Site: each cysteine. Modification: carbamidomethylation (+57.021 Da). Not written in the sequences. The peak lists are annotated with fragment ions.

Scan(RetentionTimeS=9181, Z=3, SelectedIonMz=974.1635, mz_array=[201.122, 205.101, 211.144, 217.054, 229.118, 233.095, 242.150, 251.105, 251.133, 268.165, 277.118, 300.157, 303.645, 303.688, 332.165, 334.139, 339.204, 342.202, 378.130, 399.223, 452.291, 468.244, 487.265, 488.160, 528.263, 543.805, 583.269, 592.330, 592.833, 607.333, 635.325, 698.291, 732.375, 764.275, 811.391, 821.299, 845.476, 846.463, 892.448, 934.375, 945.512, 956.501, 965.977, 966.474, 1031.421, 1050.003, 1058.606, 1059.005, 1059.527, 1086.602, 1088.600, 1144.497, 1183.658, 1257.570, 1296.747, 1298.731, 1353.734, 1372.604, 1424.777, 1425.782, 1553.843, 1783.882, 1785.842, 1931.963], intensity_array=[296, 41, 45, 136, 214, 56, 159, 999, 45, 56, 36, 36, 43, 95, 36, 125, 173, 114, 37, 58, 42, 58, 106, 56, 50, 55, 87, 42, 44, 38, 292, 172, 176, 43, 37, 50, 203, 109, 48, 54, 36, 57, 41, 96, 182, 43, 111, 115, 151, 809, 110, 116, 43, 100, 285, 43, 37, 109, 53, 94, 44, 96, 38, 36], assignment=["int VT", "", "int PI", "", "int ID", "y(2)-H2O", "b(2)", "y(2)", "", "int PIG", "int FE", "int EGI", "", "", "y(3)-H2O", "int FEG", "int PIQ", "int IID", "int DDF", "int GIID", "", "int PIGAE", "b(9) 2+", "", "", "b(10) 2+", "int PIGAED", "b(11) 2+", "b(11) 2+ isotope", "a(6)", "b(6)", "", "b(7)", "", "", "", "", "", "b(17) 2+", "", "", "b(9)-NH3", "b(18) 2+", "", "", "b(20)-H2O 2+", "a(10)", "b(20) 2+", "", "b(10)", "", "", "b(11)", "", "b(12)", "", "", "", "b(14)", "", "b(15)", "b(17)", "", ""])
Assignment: LQANAHPIQLPIGAEDDFEGIIDLVTM, probability 99%
Monoisotopic mass: 2919.4688 Da
Bond coverage: 13 of 26
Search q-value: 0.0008
Source protein: Elongation factor G (fusA, Q8DVV4)
Location: 155-181
Precursor neutral mass: 2919.469 Da
Order taken from the database: L1-Q2, A3-H6, I8-Q9, G13-A14, E19-G20, I21-V25, T26-M27

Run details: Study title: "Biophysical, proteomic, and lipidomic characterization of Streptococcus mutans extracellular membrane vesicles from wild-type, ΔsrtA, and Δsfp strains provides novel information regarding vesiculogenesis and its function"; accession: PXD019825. Origin (species): Streptococcus mutans serotype C. Enzymatic digestion was performed using trypsin. The mass spectrometer used for acquisition was Q Exactive HF.